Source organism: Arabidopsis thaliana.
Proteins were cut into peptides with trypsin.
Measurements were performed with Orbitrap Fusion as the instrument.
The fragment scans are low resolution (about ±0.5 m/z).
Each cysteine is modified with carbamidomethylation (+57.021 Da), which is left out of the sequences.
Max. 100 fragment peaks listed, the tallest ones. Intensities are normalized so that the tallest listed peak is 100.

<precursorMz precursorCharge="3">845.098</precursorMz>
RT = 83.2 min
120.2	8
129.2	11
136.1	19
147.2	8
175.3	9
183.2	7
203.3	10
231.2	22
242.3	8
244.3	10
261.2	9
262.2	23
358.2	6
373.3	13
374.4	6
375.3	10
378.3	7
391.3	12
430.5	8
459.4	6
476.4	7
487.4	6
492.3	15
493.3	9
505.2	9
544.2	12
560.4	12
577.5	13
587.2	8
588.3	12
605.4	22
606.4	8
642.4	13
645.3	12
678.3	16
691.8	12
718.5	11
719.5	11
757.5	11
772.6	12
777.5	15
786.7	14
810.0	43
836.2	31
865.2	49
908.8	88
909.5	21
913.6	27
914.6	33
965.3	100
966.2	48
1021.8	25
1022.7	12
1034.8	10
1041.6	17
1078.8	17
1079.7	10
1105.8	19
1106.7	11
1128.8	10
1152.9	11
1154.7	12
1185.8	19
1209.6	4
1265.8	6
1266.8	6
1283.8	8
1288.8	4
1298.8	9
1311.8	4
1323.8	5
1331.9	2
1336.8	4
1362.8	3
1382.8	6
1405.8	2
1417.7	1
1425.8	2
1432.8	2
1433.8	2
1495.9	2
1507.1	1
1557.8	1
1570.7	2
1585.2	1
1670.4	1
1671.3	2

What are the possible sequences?
#1 TEFNILSGTSM[Oxidation]ACPHVSGLAALLK	98%

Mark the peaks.
y1 at 147.2 | y3 at 373.3 | y8 at 772.6 | y11 at 1105.8 | y12 at 1265.8 | y13 at 1336.8 | y16++ at 836.2 | y17++ at 865.2 | y18++ at 908.8 | y19++ at 965.3 | y20++ at 1021.8 | y21++ at 1078.8 | y21+++ at 719.5 | b2 at 231.2 | b3 at 378.3 | b4 at 492.3 | b5 at 605.4 | b6 at 718.5 | y1-H2O at 129.2 | y2-H2O at 242.3 | b5-H2O at 587.2 | b5-NH3 at 588.3 | b22-H2O++ at 1128.8 | a2 at 203.3 | F immonium at 120.2 | b5 isotope at 606.4 | y11 isotope at 1106.7

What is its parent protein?
Subtilisin-like protease SBT1.5 (SBT1.5, Q9LUM3), residues 540 to 563; number of other genes with the same peptide: 4.

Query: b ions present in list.
b2, b3, b4, b5 and b6.

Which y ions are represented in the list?
y1, y3, y8, y11, y12, y13, y16, y17, y18, y19, y20 and y21.

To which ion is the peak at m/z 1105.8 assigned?
m/z 1105.8 corresponds to y11, i.e. the last 11 residues (PHVSGLAALLK), charge 1+.